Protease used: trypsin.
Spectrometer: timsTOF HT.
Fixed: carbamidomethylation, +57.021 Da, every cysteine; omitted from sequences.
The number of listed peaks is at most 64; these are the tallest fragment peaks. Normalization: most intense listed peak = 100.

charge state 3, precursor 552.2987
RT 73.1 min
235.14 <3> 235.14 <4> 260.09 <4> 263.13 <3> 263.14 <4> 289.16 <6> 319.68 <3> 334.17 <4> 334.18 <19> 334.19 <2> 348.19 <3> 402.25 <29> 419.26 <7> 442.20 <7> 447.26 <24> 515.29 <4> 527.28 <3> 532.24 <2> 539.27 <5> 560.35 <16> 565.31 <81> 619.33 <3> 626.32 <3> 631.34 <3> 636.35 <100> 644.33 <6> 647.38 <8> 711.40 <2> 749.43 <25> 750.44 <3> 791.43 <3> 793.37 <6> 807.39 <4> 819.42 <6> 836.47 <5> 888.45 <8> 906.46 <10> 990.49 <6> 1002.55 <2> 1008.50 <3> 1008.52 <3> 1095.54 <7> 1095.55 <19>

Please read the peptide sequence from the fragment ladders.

A precursor at m/z 552.2987 with charge 3+ means a neutral mass of 1653.874 Da.

Take water plus a proton (19.018) as the start and read the y series from the C-terminus:
y2 289.16: +270.14 = a gap, perhaps N + R
y3 402.25: +113.09 = L/I
y4 565.31: +163.06 = Y
y5 636.35: +71.04 = A
y6 749.43: +113.08 = L/I
y7 836.47: +87.04 = S
y9 1008.52: +172.05 = a gap, perhaps D + G
y10 1095.54: +87.02 = S
Step from the final y ion to the whole peptide (MH+): 559.34 = residues not identified by this step

From the N-terminus, the b series, with one proton (1.007) as its origin:
b2 263.14: +262.13 = a gap, perhaps V + Y
b3 334.18: +71.04 = A
b4 447.26: +113.08 = L/I
b5 560.35: +113.09 = L/I
b6 647.38: +87.03 = S
b8 819.42: +172.04 = a gap, perhaps D + G
b9 906.46: +87.04 = S

Combined: [262.13]ALLS[172.04]SLAYL[270.14]. These steps give only the mass of each gap. Leu and Ile weigh the same, so both are written L.

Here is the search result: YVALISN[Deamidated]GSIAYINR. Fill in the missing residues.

262.13: YV, 262.132 by calculation
172.04: N[Deamidated]G, 172.048 by calculation
270.14: NR, 270.144 by calculation
The whole peptide comes to 1653.873 Da, against 1653.874 measured.

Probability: 0.95
Fragment matches:
a(2) 235.14
int SN[Deamidated]G 260.09
b(2) 263.14
y(2) 289.16
b(3) 334.18
y(3) 402.25
a(4) 419.26
b(4) 447.26
y(10)-H2O^2 539.27
b(5) 560.35
y(4) 565.31
y(5) 636.35
b(6) 647.38
y(6) 749.43
b(8) 819.42
y(7) 836.47
b(9)-H2O 888.45
b(9) 906.46
y(9)-H2O 990.49
y(9) 1008.52
y(10) 1095.54